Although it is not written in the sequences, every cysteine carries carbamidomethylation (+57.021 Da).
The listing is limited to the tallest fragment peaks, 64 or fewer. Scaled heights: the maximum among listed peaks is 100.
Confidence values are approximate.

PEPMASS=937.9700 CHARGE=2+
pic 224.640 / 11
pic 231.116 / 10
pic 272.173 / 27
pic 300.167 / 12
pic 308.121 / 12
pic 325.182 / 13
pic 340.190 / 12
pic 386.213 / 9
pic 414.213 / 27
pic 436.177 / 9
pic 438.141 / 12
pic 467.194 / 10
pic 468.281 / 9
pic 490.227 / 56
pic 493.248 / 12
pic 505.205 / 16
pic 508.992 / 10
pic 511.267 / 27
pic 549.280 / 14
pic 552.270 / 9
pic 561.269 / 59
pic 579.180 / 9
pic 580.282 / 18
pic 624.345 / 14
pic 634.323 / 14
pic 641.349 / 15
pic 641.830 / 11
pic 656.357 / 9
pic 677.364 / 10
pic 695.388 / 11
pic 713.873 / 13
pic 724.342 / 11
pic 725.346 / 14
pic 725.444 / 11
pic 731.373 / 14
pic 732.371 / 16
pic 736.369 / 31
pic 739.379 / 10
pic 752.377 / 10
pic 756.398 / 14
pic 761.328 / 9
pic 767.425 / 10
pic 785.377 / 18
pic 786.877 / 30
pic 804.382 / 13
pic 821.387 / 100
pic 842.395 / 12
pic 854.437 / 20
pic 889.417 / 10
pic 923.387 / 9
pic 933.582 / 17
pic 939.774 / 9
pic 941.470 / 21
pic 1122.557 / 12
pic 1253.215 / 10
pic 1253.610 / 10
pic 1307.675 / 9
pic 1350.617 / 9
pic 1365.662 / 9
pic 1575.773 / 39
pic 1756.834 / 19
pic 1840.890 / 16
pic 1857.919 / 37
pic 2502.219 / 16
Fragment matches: 490.23 y4 | 561.27 y5 | 724.34 y6 | 821.39 y7 | 1122.56 y10 | 731.37 y13²⁺ | 1575.77 y14 | 300.17 b2 | 414.21 b3 | 511.27 b4 | 624.35 b5 | 854.44 b7 | 941.47 b8 | 493.25 b4-H2O | 736.37 b6-NH3 | 272.17 a2 | 386.21 a3 | 641.35 int(PLETSL)
Likeliest peptide: WINPLETSLPYAPDMK 0.99
Elemental formula: C87H131N19O25S; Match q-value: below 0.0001; From protein: Phospholipid:diacylglycerol acyltransferase (plh1, O94680); Organism: Schizosaccharomyces pombe; Residues whose order the peaks leave open: W1-I2, P13-K16

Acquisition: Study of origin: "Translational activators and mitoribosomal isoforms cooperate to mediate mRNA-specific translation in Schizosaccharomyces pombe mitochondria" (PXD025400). The origin of the sample is Schizosaccharomyces pombe 927. Sample conditions: material: mitochondria; extract: anti-cMyc immunoprecipitate. Digestion enzyme: trypsin. The instrument used was timsTOF Pro.